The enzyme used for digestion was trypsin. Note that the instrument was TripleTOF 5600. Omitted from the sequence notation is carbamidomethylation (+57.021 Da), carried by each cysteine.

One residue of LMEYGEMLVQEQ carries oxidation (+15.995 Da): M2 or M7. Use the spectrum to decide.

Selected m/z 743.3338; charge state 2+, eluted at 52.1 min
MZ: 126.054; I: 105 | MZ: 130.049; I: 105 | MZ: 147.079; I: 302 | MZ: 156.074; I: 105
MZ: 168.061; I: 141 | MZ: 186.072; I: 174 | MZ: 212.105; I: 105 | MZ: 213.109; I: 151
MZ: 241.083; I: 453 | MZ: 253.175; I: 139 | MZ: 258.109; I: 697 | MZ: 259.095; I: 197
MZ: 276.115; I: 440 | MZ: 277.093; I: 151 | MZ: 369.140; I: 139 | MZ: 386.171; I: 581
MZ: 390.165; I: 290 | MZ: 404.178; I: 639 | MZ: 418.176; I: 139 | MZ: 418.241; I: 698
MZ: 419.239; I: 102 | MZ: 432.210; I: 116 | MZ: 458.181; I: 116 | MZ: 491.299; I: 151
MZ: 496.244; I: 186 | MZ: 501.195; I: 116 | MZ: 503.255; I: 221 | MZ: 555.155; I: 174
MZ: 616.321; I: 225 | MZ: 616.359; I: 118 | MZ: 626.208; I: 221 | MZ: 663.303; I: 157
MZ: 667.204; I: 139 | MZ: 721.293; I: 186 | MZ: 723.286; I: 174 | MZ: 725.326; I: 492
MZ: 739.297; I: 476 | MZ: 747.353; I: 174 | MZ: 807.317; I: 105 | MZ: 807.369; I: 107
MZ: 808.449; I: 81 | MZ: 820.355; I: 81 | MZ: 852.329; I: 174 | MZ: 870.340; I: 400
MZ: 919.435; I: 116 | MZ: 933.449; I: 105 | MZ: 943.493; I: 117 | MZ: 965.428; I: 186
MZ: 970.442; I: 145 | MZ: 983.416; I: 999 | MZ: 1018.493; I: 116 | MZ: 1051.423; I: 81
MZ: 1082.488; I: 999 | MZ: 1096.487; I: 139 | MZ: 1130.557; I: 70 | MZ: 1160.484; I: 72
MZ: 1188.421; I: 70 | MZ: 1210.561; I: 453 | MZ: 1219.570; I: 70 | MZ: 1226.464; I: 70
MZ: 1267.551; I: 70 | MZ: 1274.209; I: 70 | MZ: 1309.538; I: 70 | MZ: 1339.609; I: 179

b3 at 390.165, b6 at 739.297 and y9 at 1096.487 will fit M2 but will not fit M7. site: M2 | peptide: LM[Oxidation]EYGEMLVQEQ.

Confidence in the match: 99%
Annotation: {"983.42": "b8", "1082.49": "b9", "258.11": "y2-H2O", "404.18": "y3", "386.17": "y3-H2O", "739.30": "b6", "1210.56": "b10", "276.12": "y2", "870.34": "b7", "147.08": "y1", "390.17": "b3", "616.32": "y5", "503.26": "y4", "259.10": "y2-NH3", "965.43": "b8-H2O", "721.29": "b6-H2O", "1339.61": "b11", "852.33": "b7-H2O", "1096.49": "y9", "1018.49": "b9-CH4SO", "130.05": "y1-NH3", "933.45": "y8"}